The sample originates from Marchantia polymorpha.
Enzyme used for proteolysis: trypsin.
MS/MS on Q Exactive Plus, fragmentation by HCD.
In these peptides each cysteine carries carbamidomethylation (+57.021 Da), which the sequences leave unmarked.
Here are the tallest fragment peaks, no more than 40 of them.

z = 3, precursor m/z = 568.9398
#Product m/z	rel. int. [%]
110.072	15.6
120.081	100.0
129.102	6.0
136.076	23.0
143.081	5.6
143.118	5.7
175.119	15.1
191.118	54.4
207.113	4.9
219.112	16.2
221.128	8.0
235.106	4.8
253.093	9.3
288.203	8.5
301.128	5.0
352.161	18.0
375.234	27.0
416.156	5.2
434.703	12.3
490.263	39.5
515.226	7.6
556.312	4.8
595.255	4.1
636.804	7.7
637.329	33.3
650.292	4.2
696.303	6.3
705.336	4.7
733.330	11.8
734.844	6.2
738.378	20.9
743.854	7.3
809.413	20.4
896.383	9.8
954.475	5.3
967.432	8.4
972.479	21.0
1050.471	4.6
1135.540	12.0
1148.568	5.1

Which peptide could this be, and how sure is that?
AFVDHYYATFDTVR
P(correct): 99%
Runners-up: none

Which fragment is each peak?
H immonium 110.072; F immonium 120.081; Y immonium 136.076; y(1)+ 175.119; a(2)+ 191.118; internal YA-CO 207.113; b(2)+ 219.112; internal YA 235.106; internal DH 253.093; internal HY 301.128; internal VDH 352.161; y(3)+ 375.234; internal DHY 416.156; y(4)+ 490.263; internal VDHY 515.226; y(10)++ 636.804; y(5)+ 637.329; a(6)+ 705.336; b(6)+ 733.330; y(12)-H2O++ 734.844; y(6)+ 738.378; y(12)++ 743.854; y(7)+ 809.413; y(8)-H2O+ 954.475; b(8)+ 967.432; y(8)+ 972.479; b(9)-H2O+ 1050.471; y(9)+ 1135.540